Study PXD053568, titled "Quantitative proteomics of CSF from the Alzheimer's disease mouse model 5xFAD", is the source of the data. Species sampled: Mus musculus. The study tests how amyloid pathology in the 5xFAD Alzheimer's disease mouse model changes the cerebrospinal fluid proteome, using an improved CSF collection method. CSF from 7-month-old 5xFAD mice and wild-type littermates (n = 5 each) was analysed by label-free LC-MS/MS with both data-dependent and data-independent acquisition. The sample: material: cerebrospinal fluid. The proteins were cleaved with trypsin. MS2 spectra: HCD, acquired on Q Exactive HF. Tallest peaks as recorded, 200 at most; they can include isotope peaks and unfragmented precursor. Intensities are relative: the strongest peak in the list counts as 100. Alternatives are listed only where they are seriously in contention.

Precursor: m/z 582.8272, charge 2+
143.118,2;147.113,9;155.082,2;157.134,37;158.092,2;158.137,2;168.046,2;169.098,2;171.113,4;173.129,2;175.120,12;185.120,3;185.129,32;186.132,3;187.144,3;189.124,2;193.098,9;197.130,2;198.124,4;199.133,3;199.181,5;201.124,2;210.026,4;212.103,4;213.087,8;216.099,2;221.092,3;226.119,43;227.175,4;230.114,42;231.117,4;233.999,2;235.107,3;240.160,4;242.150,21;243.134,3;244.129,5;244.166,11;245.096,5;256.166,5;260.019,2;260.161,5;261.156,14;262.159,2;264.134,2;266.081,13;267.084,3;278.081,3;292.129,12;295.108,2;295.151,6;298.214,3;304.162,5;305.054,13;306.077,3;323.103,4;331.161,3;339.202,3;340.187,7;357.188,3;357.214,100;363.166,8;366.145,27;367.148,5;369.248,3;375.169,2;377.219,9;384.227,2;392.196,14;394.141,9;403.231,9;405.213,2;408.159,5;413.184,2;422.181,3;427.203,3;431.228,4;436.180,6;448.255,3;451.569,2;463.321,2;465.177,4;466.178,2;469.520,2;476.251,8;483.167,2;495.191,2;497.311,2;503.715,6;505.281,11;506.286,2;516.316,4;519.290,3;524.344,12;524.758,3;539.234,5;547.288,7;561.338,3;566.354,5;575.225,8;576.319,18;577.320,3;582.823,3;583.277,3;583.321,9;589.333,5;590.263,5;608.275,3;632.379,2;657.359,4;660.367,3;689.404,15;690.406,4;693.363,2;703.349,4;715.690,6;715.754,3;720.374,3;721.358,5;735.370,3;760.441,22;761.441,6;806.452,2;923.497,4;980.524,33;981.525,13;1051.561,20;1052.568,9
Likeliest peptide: IAGYALALMNK (confident, 99%)
PTMs: none
Monoisotopic mass: 1163.6373 Da
Mass error: +2.2 ppm
Explained intensity: 39%
Source protein: Complement C3 (C3, P01027)
Residues: 1191-1201
Peptide ends: one end was not made by the enzyme
Stretches of unproven order: none
Fragment assignments: 147.113 y1+, 157.134 a2+, 158.137 a2+ isotope, 185.129 b2+, 186.132 b2+ isotope, 242.150 b3+, 244.129 y2-NH3+, 256.166 internal ALA, 261.156 y2+, 262.159 y2+ isotope, 292.129 internal AGY, 298.214 internal LAL, 363.166 internal AGYA, 369.248 internal ALAL, 375.169 y3-NH3+, 377.219 a4+, 392.196 y3+, 405.213 b4+, 448.255 a5+, 476.251 b5+, 505.281 y4+, 506.286 y4+ isotope, 561.338 a6+, 576.319 y5+, 577.320 y5+ isotope, 582.823 p++, 589.333 b6+, 632.379 a7+, 660.367 b7+, 689.404 y6+, 690.406 y6+ isotope, 760.441 y7+, 761.441 y7+ isotope, 923.497 y8+, 980.524 y9+, 981.525 y9+ isotope, 1051.561 y10+, 1052.568 y10+ isotope